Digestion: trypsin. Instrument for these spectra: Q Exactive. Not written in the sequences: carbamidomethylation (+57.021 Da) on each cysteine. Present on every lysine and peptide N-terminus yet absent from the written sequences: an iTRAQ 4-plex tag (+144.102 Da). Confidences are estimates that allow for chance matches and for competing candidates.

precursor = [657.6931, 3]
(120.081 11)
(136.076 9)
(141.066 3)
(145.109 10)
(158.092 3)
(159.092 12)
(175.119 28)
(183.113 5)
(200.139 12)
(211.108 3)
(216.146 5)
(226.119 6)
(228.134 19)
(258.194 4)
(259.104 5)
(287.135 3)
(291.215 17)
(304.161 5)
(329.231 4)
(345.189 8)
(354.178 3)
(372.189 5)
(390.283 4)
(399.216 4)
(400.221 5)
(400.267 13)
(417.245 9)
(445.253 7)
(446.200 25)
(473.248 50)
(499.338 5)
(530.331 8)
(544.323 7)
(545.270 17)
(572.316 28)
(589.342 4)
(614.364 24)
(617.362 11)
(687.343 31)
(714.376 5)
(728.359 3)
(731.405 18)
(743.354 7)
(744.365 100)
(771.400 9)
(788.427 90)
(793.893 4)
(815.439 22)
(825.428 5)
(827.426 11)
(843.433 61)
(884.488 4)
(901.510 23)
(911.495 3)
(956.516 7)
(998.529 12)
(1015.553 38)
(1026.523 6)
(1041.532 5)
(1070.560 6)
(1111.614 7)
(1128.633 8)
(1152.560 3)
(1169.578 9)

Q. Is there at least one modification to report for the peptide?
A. Modifications to report: none.

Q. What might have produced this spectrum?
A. AEQVDGVINLGNSLIER
Match probability: 0.99

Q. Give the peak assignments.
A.
ion	m/z
intact tag	145.109
y1-NH3	158.092
y1	175.119
internal QV-CO	200.139
b1	216.146
internal QV	228.134
internal GNS	259.104
y2-NH3	287.135
y2	304.161
b2	345.189
internal LGNS	372.189
y3-NH3	400.221
y3	417.245
a3	445.253
b3	473.248
y4	530.331
a4	544.323
b4	572.316
y5	617.362
b5	687.343
y6-NH3	714.376
y6	731.405
b6	744.365
y7-NH3	771.400
y7	788.427
a7	815.439
b7-H2O	825.428
b7	843.433
y8-NH3	884.488
y8	901.510
b8	956.516
y9-NH3	998.529
y9	1015.553
b9	1070.560
y10-NH3	1111.614
y10	1128.633

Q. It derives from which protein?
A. Spectrin alpha chain, erythrocytic 1 (Spta1, P08032), residues 1550 to 1566.

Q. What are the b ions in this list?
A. b1, b2, b3, b4, b5, b6, b7, b8 and b9.

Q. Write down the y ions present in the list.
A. y1, y2, y3, y4, y5, y6, y7, y8, y9 and y10.

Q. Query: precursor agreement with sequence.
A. With a calculated m/z of 657.6924, the error comes to +1.0 ppm.